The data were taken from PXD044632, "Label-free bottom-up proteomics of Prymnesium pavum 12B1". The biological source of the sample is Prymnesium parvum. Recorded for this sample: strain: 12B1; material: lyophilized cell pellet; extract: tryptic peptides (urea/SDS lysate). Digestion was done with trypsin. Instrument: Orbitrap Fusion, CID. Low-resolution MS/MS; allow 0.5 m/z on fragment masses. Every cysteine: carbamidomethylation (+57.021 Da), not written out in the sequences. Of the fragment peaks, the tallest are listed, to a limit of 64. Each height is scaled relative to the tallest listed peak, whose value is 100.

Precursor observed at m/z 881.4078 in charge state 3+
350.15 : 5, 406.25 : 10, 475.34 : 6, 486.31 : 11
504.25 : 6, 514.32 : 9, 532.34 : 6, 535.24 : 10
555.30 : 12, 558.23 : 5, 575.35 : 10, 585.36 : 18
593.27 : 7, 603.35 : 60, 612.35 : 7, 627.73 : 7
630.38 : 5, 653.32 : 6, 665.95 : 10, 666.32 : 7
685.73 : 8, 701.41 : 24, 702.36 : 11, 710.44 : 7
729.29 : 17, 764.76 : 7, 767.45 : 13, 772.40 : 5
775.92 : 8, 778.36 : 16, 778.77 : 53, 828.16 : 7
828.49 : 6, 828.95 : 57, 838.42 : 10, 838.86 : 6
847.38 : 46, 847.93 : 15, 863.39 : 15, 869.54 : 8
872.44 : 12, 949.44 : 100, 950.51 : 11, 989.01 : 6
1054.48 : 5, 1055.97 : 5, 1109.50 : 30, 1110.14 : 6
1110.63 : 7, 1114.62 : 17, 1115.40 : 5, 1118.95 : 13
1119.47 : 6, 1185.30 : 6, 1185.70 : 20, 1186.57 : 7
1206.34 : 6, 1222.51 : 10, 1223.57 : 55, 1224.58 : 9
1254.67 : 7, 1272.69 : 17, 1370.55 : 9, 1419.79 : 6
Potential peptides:
#1 VVSQSEGKDLAASFNCPWMETSAK	0.90
Mods: only the fixed ones | Elemental formula: C113H176N30O39S2 | Monoisotopic mass: 2641.2152 Da | Backbone bonds with an ion: 11 of 23 | Protein match: Uncharacterized protein (AB1Y20_005137, A0AB34J6E0) | Protein positions: 125-148 | Observed mass: 2641.202 Da | Residues whose order the peaks leave open: S3-E6, G7-A11, P17-W18, T21-K24
Peak identities:
- y4, 406.25
- y8++, 475.34
- y5, 535.24
- y9++, 555.30
- b12++, 593.27
- b6, 630.38
- y6, 666.32
- b14-H2O++, 701.41
- b14++, 710.44
- y12++, 729.29
- y13++, 764.76
- b15++, 767.45
- b16-H2O++, 838.42
- b16++, 847.38
- y8, 949.44
- y8 isotope, 950.51
- b18++, 989.01
- b19++, 1054.48
- y9, 1109.50
- b20-H2O++, 1110.14
- b11, 1114.62
- b20++, 1118.95
- b12, 1185.70
- b12 isotope, 1186.57
- y22++, 1222.51
- y10, 1223.57
- y10 isotope, 1224.58
- b13-H2O, 1254.67
- b13, 1272.69
- y11, 1370.55
- b14, 1419.79